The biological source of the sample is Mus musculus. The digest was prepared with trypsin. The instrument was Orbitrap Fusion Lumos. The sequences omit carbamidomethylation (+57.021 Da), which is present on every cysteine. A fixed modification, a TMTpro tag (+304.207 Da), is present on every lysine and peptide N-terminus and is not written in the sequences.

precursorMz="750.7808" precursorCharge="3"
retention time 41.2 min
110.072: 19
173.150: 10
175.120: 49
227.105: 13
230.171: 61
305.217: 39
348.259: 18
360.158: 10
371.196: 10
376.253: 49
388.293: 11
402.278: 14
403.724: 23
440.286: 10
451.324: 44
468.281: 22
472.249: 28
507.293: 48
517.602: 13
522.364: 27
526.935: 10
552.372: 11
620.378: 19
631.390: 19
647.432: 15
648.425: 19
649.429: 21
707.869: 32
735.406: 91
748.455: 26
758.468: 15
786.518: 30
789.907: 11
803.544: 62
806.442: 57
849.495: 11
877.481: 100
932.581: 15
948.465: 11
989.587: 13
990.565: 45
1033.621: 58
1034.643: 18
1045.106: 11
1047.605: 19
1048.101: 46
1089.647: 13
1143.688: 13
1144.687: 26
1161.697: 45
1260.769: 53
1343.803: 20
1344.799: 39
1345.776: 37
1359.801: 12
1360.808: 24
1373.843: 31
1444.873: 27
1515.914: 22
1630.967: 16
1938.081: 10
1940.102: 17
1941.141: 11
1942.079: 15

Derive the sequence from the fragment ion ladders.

The precursor ion (m/z 750.7808, charge 3+) has a neutral mass of 2249.321 Da.

Reading the y ions from the C-terminus, with water plus a proton (19.018) as the start:
y1 175.120: +156.102 = R
y 803.544: +628.424 = residues left unassigned
y 932.581: +129.037 = E
y 1033.621: +101.040 = T
y 1161.697: +128.076 = Q
y 1260.769: +99.072 = V
y 1373.843: +113.074 = L/I
y 1444.873: +71.030 = A
y 1515.914: +71.041 = A
Final y -> MH+: 734.41 = residues left unassigned

b ladder, read from the N-terminal end, beginning with a proton (1.007):
b1 376.253: +375.246 = A with the terminal +304.21
b2 507.293: +131.040 = M
b3 620.378: +113.085 = L/I
b4 735.406: +115.028 = D
b5 806.442: +71.036 = A
b6 877.481: +71.039 = A
b7 990.565: +113.084 = L/I
b8 1089.647: +99.082 = V

Together the steps give AMLDAALVQTE[gap 628.424]R, with each open stretch written as its mass. Mass does not tell L from I, so L stands for either.

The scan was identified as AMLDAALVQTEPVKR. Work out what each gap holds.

628.424 = PVK[TMTpro] (calculated 628.423)
Its calculated mass is 2249.306 Da, and the precursor gives 2249.321.

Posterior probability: 0.99
Fragment matches: 175.120 -> y1 +R | 803.544 -> y4 +PVK | 402.278 -> y4++ | 932.581 -> y5 +E | 1033.621 -> y6 +T | 1161.697 -> y7 +Q | 1260.769 -> y8 +V | 1373.843 -> y9 +L | 1444.873 -> y10 +A | 1515.914 -> y11 +A | 758.468 -> y11++ | 1630.967 -> y12 +D | 376.253 -> b1 +A | 507.293 -> b2 +M | 620.378 -> b3 +L | 735.406 -> b4 +D | 806.442 -> b5 +A | 877.481 -> b6 +A | 990.565 -> b7 +L | 1089.647 -> b8 +V | 786.518 -> y4-NH3 | 1143.688 -> y7-H2O | 1144.687 -> y7-NH3 | 348.259 -> a1 | 227.105 -> int EP | 360.158 -> int MLD | 371.196 -> int LDAA | 305.217 -> whole tag